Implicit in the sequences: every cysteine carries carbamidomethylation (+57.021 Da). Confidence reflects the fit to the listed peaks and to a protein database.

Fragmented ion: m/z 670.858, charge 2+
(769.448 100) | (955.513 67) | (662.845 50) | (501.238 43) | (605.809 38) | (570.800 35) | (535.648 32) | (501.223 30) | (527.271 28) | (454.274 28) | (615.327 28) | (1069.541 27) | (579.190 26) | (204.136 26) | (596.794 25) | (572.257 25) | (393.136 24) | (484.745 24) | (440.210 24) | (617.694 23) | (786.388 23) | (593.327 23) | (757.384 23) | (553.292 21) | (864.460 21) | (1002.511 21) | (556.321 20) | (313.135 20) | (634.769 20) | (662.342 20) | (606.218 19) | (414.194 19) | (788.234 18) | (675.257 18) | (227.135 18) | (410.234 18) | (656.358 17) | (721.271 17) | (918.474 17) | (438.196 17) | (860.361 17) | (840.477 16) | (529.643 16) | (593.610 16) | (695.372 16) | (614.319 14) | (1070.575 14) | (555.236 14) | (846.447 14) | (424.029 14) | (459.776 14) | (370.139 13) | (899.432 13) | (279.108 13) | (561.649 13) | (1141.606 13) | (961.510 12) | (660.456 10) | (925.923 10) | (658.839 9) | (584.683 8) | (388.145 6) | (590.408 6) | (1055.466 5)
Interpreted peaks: 204.136 y2, 454.274 y4, 656.358 y6, 769.448 y7, 840.477 y8, 955.513 y9, 1069.541 y10, 570.800 y11^2+, 614.319 y12^2+, 501.223 b5, 572.257 b6, 786.388 b8, 605.809 y12-NH3^2+, 555.236 b6-NH3, 662.342 precursor-NH3^2+, 388.145 internal-SAND, 414.194 internal-NDAI
Proposed sequence: LSANDAITTLHGK (confident, 99%)
Modifications: none; Calculated mass: 1339.7096 Da; Explained intensity: 36%; Bonds covered: 10 of 12; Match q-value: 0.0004; Protein match: RNA-binding protein 45 (RBM45, A0AAF6DMI1); Protein positions: 535-547; Protein's organism: Bos taurus

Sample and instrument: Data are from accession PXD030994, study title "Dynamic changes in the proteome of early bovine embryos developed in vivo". The sample was obtained from Bos taurus. The study follows proteome changes across preimplantation development of bovine embryos produced in vivo in superovulated, inseminated donor cows. Pools of embryos at successive stages (8-12 cell, morula, compact morula, blastocyst in these runs) were compared by label-free spectral counting, with pairwise comparisons between consecutive stages. The sample: strain: Holstein (donor dams); material: pooled embryos; setting: developed in vivo; time: blastocyst. Proteins were cut into peptides with trypsin. The measurements were made on timsTOF Pro.